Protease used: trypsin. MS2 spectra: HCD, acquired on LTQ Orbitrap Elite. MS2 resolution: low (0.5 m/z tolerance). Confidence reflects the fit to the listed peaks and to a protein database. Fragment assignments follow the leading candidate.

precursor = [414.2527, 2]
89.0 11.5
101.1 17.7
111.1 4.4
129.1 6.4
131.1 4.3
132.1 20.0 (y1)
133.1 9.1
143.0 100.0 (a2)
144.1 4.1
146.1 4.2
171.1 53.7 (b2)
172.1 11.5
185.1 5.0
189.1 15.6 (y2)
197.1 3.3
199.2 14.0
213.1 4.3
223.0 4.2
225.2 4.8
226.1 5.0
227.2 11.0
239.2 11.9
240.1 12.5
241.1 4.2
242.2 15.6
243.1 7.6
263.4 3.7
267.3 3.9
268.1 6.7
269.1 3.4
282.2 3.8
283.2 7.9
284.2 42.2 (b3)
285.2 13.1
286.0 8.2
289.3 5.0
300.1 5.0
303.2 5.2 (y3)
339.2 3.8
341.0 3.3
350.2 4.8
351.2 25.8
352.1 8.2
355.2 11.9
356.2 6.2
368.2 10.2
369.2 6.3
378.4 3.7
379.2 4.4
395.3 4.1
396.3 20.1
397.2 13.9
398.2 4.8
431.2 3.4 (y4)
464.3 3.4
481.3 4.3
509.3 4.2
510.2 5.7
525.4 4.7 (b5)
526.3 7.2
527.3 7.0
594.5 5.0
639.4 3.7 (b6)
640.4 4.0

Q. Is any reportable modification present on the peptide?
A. No modifications to list.

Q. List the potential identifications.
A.
1. AVLLQNGL (confident)